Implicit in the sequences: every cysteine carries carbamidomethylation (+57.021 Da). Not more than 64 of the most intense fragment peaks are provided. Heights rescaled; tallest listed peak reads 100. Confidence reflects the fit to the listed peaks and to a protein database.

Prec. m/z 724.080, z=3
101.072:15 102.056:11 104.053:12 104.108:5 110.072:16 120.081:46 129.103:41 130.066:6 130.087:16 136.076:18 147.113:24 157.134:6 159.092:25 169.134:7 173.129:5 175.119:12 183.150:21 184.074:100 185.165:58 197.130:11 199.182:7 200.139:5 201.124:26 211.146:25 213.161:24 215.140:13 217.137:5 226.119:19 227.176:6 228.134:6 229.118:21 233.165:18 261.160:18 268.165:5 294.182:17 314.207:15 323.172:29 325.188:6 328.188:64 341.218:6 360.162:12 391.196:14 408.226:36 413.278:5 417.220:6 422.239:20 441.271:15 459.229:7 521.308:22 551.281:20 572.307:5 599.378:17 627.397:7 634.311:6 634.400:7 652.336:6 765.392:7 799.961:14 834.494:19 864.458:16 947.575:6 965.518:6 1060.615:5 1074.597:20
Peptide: VIDLMPPQVETLSLLINFK
Conf.: 99%
Modifications: none; Intensity explained: 55%; Cleavages seen: 11 of 18; From protein: CRAL/TRIO domain-containing protein (NCU03596, Q1K7S5); Protein positions: 154-172; Taxon: Neurospora crassa
Peak labels: Q immonium 101.07, E immonium 102.06, M immonium 104.05, F immonium 120.08, y1-H2O+ 129.10, y1-NH3+ 130.09, y1+ 147.11, a2+ 185.17, b2+ 213.16, y4++ 261.16, y2+ 294.18, internal LSL 314.21, internal PPQ 323.17, internal PQV 325.19, b3+ 328.19, internal LIN 341.22, internal DLM 360.16, y3-NH3+ 391.20, y3+ 408.23, a4+ 413.28, internal PPQV 422.24, b4+ 441.27, y4+ 521.31, internal PPQVE 551.28, b5+ 572.31, y5+ 634.40, y14++ 799.96, y7+ 834.49, y8+ 947.58

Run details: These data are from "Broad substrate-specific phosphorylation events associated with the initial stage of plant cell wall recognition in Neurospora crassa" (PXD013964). Sampled organism(s): Neurospora crassa. The sample: strain: FGSC 2489; genotype: wild type; medium: Vogel's salts, pre-grown on 2% sucrose; treatment: D-xylose; dose: 2 mM; time: 2 minute. Proteins were subjected to digestion with trypsin. The mass spectrometer was Q Exactive.